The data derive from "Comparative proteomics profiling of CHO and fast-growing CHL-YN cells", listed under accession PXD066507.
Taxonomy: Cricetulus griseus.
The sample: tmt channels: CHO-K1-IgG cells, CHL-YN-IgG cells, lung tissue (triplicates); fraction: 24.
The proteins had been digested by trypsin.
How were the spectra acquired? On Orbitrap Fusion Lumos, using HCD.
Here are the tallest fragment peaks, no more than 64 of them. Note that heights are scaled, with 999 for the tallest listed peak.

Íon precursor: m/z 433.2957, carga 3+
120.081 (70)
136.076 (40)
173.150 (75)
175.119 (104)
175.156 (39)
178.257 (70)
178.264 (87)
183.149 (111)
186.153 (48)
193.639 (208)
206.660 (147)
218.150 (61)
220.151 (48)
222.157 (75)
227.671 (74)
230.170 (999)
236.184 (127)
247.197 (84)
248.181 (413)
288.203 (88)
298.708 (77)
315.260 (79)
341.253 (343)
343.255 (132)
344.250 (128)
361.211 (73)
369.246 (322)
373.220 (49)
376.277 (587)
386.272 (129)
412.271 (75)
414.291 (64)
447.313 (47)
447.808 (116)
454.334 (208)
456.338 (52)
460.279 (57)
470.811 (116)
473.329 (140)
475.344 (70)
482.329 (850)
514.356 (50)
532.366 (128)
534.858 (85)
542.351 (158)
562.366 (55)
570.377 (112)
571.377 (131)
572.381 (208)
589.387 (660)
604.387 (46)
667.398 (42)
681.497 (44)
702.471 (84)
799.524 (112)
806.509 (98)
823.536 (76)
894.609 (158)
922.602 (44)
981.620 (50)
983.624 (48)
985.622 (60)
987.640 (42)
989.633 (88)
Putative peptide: (tmt)-RIPIGGVK(tmt)
How sure: 0.99
PTMs: a TMT 6/10/11-plex tag on the N-terminus and a TMT 6/10/11-plex tag on K8; Molecular formula: C54[13C]8H110N14[15N]2O13; Calculated mass: 1296.8647 Da; Error: +0.4 ppm; Intensity explained: 49%; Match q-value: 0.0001; Protein: E3 ubiquitin-protein ligase RBBP6 (Rbbp6, A0A9J7FVJ3); Protein positions: 74-81; Residues the ladder does not order: none
Fragment ions:
m/z 193.64: b1++
m/z 230.17: whole tag
m/z 298.71: b3++
m/z 376.28: y1
m/z 386.27: b1
m/z 412.27: b6++
m/z 475.34: y2
m/z 482.33: b2-NH3
m/z 514.36: y3-H2O
m/z 532.37: y3
m/z 571.38: y4-H2O
m/z 589.39: y4
m/z 702.47: y5
m/z 799.52: y6
m/z 806.51: b6-NH3
m/z 823.54: b6
m/z 894.61: a7
m/z 922.60: b7